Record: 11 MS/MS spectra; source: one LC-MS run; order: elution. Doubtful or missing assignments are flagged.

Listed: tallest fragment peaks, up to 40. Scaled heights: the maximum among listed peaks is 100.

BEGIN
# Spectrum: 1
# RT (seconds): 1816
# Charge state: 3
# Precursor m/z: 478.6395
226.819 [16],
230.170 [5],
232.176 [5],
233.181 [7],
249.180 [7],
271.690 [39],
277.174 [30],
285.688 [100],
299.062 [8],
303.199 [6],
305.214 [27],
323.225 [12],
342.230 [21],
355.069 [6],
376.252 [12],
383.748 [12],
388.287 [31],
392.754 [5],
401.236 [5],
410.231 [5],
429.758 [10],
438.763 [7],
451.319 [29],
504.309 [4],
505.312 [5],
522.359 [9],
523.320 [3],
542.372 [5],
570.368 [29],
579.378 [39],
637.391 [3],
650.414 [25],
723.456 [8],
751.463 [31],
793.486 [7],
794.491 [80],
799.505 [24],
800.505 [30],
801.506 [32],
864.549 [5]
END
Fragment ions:
  451.32 y1 +K(+304.21)
  522.36 y2 +A
  579.38 y3 +G
  650.41 y4 +A
  751.46 y5 +T
  864.55 y6 +I
  570.37 b2 +K(+304.21)H
  285.69 b2(2+)
  342.23 b3(2+) +I
  392.75 b4(2+) +T
  277.17 b2-17(2+)
  383.75 b4-18(2+)
  542.37 a2
  305.21 intact tag
Leading candidate: K(+304.21)HITAGAK(+304.21) (confidence 0.55); or (+304.21)-KHITAGAK(+304.21) (confidence 0.30)
The fragments leave the site open.

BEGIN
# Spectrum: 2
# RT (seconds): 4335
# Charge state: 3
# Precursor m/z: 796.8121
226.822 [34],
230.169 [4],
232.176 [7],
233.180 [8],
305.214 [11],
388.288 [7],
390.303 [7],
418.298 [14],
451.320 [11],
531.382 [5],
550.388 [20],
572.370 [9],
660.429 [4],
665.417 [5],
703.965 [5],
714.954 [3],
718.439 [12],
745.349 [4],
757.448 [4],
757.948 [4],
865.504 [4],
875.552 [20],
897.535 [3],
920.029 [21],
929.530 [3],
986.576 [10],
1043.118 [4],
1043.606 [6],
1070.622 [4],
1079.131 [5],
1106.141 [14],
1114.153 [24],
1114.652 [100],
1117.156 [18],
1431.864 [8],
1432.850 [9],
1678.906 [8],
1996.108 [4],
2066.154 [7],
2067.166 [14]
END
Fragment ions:
  451.32 y1 +K(+304.21)
  550.39 y2 +V
  665.42 y3 +D
  875.55 y5 +PL
  703.97 y7(2+) +VK(+304.21)
  929.53 y11(2+)
  418.30 b1 +(+304.21)-I
  531.38 b2 +L
  660.43 b3 +E
  757.45 b8(2+)
  920.03 b11(2+) +PLD
  390.30 a1
  305.21 intact tag
  757.95 b8(2+) M+1
Leading candidate: (+304.21)-ILENGEVK(+304.21)PLDVK(+304.21) plus a sodium ion in place of a proton (+21.982 Da), site not determined (confidence 0.90)

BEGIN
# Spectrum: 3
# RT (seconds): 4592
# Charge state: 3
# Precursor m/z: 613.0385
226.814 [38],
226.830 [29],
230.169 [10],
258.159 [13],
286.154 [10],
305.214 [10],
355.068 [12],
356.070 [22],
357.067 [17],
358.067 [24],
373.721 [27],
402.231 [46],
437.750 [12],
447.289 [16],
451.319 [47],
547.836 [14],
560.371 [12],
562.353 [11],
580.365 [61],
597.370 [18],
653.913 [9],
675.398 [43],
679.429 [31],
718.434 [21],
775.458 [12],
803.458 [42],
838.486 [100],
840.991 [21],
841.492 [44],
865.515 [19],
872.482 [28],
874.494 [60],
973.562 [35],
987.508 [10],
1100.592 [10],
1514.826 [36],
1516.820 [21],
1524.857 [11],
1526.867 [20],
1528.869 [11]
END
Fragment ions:
  872.48 y7
  987.51 y8 +D
  1100.59 y9 +I
  547.84 b4(2+)
  597.37 b5(2+) +V
  653.91 b6(2+) +L
  718.43 b7(2+) +E
  775.46 b8(2+) +N
  305.21 intact tag
Leading candidate: (+304.21)-K(+304.21)IDQ(+0.98)VLENIR (confidence 0.90)
Modifications: a TMTpro tag on the N-terminus, a TMTpro tag on K1 and deamidation on Q4
Formula: C69[13C]14H143N17[15N]4O24
Monoisotopic mass: 1836.0966 Da
Error: -1.6 ppm
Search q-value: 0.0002

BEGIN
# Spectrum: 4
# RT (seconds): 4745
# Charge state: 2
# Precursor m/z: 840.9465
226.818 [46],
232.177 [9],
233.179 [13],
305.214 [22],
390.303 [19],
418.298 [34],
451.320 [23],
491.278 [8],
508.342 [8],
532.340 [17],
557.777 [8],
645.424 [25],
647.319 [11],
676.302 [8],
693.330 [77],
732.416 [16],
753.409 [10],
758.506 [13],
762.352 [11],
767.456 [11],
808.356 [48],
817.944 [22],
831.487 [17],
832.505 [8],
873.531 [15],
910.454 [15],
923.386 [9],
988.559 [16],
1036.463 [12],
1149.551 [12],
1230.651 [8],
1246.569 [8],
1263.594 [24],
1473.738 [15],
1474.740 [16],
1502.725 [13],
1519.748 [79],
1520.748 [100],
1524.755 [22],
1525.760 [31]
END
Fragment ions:
  693.33 y5
  808.36 y6 +D
  923.39 y7 +D
  1036.46 y8 +L
  1149.55 y9 +L
  1263.59 y10 +N
  418.30 b1 +(+304.21)-I
  532.34 b2 +N
  645.42 b3 +L
  758.51 b4 +L
  873.53 b5 +D
  988.56 b6 +D
  1230.65 b8 +NQ
  676.30 y5-17
  1246.57 y10-17
  390.30 a1
  305.21 intact tag
Leading candidate: (+304.21)-INLLDDNQFT(+27.99)R (confidence 0.85); or other (confidence 0.15)
Modifications: a TMTpro tag on the N-terminus and formylation on T10
Formula: C67[13C]7H118N18[15N]2O24
Monoisotopic mass: 1679.8803 Da
Error: -1.1 ppm
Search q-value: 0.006

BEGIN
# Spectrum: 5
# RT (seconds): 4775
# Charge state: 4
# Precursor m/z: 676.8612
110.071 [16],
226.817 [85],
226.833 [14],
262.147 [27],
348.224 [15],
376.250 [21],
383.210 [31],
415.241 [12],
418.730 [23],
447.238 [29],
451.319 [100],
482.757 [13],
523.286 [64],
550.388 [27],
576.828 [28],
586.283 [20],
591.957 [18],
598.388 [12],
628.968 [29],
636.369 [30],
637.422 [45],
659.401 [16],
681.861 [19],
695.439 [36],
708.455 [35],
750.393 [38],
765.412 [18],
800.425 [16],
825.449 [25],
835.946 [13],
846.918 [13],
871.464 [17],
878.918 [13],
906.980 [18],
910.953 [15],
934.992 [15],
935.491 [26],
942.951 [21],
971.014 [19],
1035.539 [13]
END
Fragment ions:
  451.32 y1 +K(+304.21)
  550.39 y2 +V
  637.42 y3 +S
  708.46 y4 +A
  681.86 y9(2+)
  750.39 y10(2+) +H
  934.99 y15(2+)
  376.25 b1 +(+304.21)-A
  523.29 b2 +M(+15.99)
  636.37 b3 +I
  765.41 b4 +E
  1035.54 b8
  110.07 imm(H)
  935.49 y15(2+) M+1
Leading candidate: (+304.21)-AM(+15.99)IEAGAAAVHFEDQLASVK(+304.21), carrying a sodium ion in place of a proton (+21.982 Da) at an undetermined site (confidence 0.90)

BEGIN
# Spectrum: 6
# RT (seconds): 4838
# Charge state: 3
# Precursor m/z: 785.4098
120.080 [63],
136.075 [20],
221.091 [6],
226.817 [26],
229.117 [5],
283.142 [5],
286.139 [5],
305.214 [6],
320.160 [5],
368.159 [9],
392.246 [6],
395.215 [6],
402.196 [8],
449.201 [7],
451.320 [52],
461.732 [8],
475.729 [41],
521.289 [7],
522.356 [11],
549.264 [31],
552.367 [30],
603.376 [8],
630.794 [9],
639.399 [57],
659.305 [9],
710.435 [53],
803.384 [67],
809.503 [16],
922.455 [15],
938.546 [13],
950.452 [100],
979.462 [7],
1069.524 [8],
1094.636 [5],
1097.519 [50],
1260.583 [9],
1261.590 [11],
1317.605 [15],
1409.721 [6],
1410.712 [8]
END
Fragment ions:
  451.32 y1 +K(+304.21)
  552.37 y2 +T
  639.40 y3 +S
  710.44 y4 +A
  809.50 y5 +V
  938.55 y6 +E
  1094.64 y8 +GV
  392.25 b1 +(+304.21)-S
  521.29 b2 +E
  803.38 b5 +E(-18.01)GN
  950.45 b6 +F
  1097.52 b7 +F
  1260.58 b8 +Y
  1317.61 b9 +G
  922.46 a6
  1069.52 a7
  221.09 internal-YG
  229.12 internal-VE
  286.14 internal-GVE
  320.16 internal-YGV
  368.16 internal-FYG
  449.20 internal-YGVE
  120.08 imm(F)
  136.08 imm(Y)
  305.21 intact tag
  1261.59 b8 M+1
Leading candidate: (+304.21)-SEE(-18.01)GNFFYGVEVASTK(+304.21) (confidence 0.80); or (+304.21)-SE(-18.01)EGNFFYGVEVASTK(+304.21) (confidence 0.05); or other (confidence 0.15)
The fragments leave the site open.

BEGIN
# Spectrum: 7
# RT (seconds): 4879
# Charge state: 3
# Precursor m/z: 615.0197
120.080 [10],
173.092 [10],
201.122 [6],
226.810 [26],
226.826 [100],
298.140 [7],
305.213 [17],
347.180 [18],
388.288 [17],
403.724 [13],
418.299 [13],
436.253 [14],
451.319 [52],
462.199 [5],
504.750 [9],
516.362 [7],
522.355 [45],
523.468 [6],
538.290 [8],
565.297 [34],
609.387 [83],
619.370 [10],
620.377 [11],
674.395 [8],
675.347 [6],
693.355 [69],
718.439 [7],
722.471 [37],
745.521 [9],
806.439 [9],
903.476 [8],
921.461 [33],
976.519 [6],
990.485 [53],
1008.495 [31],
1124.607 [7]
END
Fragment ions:
  451.32 y1 +K(+304.21)
  522.36 y2 +A
  609.39 y3 +S
  722.47 y4 +I
  436.25 b1 +(+304.21)-M
  565.30 b2 +Q(+0.98)
  693.36 b3 +Q
  806.44 b4 +L
  921.46 b5 +D
  1008.50 b6 +S
  675.35 b3-18
  990.49 b6-18
  201.12 internal-SI
  305.21 intact tag
Leading candidate: (+304.21)-MQ(+0.98)QLDSIISAK(+304.21) (confidence 0.98)
Modifications: a TMTpro tag on the N-terminus, deamidation on Q2 and a TMTpro tag on K11
Formula: C68[13C]14H141N15[15N]4O25S
Monoisotopic mass: 1842.0418 Da
Error: -2.4 ppm
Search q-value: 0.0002

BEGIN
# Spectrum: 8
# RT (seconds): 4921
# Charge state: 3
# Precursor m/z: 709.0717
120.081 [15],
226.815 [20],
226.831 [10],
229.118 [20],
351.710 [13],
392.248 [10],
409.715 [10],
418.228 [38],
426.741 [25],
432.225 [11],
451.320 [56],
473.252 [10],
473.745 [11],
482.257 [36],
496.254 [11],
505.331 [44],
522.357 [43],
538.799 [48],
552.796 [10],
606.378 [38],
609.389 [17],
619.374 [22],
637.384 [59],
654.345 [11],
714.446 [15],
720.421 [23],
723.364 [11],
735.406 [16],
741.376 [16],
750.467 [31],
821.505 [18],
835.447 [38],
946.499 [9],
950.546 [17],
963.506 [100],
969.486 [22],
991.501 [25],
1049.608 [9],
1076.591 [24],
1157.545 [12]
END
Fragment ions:
  451.32 y1 +K(+304.21)
  522.36 y2 +A
  637.38 y3 +S(+27.99)
  750.47 y4 +L
  821.51 y5 +A
  950.55 y6 +E
  1049.61 y7 +V
  392.25 b1 +(+304.21)-S
  505.33 b2 +L
  606.38 b3 +T
  720.42 b4 +N
  835.45 b5 +D
  963.51 b6 +Q
  1076.59 b7 +I
  619.37 y3-18
  229.12 internal-VE
Leading candidate: (+304.21)-SLTNDQIVEALS(+27.99)AK(+304.21) (confidence 0.90)
Modifications: a TMTpro tag on the N-terminus, formylation on S12 and a TMTpro tag on K14
Formula: C80[13C]14H159N19[15N]4O31
Monoisotopic mass: 2124.1923 Da
Error: +0.4 ppm
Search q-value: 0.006

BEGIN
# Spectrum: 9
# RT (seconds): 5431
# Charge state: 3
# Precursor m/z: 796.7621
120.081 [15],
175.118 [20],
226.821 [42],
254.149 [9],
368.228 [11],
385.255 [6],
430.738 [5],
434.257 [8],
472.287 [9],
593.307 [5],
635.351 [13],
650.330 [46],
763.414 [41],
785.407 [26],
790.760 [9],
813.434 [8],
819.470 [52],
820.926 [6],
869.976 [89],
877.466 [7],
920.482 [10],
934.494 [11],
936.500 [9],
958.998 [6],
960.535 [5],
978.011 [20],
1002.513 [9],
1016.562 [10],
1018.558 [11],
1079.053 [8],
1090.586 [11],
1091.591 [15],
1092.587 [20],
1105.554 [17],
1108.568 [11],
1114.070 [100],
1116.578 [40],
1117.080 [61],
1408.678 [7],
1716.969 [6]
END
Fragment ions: no assignments
Leading candidate: no reliable match

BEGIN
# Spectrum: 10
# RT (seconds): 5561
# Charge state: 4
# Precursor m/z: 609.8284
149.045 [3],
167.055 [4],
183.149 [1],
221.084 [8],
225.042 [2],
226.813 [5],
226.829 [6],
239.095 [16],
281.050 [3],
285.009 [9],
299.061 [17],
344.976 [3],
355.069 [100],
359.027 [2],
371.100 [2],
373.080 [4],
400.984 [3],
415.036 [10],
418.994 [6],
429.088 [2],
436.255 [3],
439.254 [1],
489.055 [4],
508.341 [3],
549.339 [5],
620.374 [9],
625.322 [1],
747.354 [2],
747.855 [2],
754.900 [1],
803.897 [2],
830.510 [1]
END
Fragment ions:
  508.34 y2 +GK(+304.21)
  625.32 y8(2+)
  747.35 y10(2+) +DE
  803.90 y11(2+) +L
  436.26 b1 +(+304.21)-M
  549.34 b2 +I
  620.37 b3 +A
  830.51 b5 +PI
  747.86 y10(2+) M+1
Leading candidate: (+304.21)-MIAPILDEIADEYQGK(+304.21) with a sodium ion in place of a proton (+21.982 Da) (unlocalised) (confidence 0.40); or other (confidence 0.60)

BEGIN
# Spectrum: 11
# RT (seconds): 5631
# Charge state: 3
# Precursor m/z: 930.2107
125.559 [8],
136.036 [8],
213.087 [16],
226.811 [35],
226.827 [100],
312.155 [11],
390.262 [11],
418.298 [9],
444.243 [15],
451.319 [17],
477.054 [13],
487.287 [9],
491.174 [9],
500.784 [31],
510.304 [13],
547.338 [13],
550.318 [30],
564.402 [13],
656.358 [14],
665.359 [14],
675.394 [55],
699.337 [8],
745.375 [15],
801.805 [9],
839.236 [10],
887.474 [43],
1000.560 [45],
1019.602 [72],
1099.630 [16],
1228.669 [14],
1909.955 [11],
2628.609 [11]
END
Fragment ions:
  451.32 y1 +K(+304.21)
  564.40 y2 +L
  1019.60 y6
  510.30 y6(2+)
  418.30 b1 +(+304.21)-L
  547.34 b2 +Q(+0.98)
  675.39 b3 +Q
  887.47 b5 +PD
  1000.56 b6 +I
  1099.63 b7 +V
  1228.67 b8 +E
  213.09 internal-PD
Leading candidate: (+304.21)-LQ(+0.98)QPDIVETLITLPETQLK(+304.21) (confidence 0.95)
Modifications: a TMTpro tag on the N-terminus, deamidation on Q2 and a TMTpro tag on K19
Formula: C114[13C]14H216N24[15N]4O39
Monoisotopic mass: 2787.6131 Da
Error: -1.0 ppm
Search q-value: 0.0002

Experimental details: The protease used was trypsin. Which instrument? Orbitrap Fusion Lumos.